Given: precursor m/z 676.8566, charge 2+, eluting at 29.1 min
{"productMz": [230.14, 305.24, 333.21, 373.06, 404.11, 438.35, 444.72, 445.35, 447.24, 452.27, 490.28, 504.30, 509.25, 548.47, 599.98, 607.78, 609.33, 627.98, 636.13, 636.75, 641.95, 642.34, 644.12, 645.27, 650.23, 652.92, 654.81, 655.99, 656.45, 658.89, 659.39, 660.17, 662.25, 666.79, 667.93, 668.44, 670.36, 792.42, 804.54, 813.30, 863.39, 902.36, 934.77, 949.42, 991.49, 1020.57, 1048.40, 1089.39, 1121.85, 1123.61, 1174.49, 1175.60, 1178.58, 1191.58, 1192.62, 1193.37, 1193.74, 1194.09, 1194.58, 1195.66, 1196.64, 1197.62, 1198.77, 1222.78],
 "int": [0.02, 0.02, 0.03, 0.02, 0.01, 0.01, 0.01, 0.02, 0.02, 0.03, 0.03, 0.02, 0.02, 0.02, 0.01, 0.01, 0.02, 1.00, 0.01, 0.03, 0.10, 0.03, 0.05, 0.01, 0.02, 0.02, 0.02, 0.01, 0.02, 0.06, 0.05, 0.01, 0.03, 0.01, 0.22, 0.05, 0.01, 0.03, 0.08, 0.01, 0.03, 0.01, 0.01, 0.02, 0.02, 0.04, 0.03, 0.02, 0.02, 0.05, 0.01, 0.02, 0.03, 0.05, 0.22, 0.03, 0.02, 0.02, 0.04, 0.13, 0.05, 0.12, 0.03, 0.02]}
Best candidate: [+304.2071]-GQAGSVSESAR 90%
Molecular formula: C48[13C]7H94N16[15N]2O21; Mass error: -2.2 ppm; Intensity explained: 15%; Cleavages seen: 5 of 10; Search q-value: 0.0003; Order not shown by the fragments: G1-Q2, G4-V6, S7-E8, S9-A10
Peak assignments: 333.21 [y3], 490.28 [b2], 667.93 [precursor-H2O++], 792.42 [y8], 804.54 [b6], 863.39 [y9], 1020.57 [b8], 1178.58 [b10]

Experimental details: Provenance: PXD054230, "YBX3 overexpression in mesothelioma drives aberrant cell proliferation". The sample was sourced from Homo sapiens. Experimental condition: material: cultured cells; mixed conditions: mesothelioma patient-derived cell lines 7T, 8T, 13T and healthy primary control cells. Protein cleavage by trypsin. Which instrument and fragmentation? Orbitrap Fusion Lumos and CID. MS2 resolution: low (0.5 m/z tolerance).